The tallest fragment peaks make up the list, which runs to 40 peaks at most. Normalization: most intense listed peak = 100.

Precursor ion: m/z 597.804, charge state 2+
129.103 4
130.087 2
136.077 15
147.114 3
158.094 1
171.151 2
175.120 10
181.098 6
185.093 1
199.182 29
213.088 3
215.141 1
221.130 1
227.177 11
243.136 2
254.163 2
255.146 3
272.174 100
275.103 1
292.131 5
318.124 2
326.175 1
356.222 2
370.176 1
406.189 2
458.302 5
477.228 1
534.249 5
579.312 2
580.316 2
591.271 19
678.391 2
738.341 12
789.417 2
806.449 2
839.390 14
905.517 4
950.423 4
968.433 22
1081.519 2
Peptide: LIETFGGAAC[Carbamidomethyl]R
ID confidence: confident, 99%
PTMs: carbamidomethylation on C10; Calculated monoisotopic mass: 1193.5863 Da; Explained intensity: 46%; Bonds covered: 9 of 10; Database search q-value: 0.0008; Neutral mass: 1193.593 Da; Specificity: one end was not made by the enzyme
Fragment annotation: y1-NH3+ = 158.09 | y1+ = 175.12 | a2+ = 199.18 | internal-IE-CO = 215.14 | b2+ = 227.18 | internal-IE = 243.14 | y2-NH3+ = 318.12 | b3+ = 356.22 | y3+ = 406.19 | y4+ = 477.23 | y5+ = 534.25 | y6+ = 591.27 | y7+ = 738.34 | b8+ = 789.42 | y8+ = 839.39 | y9-H2O+ = 950.42 | y9+ = 968.43 | y10+ = 1081.52

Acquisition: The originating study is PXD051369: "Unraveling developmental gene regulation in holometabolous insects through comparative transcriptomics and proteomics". Sampled organism(s): Bombyx mori. Experimental condition: material: whole animal; time: egg, freshly laid (white); stage: egg. Enzymatic digestion was performed using trypsin. Acquired on Orbitrap Exploris 480 with HCD.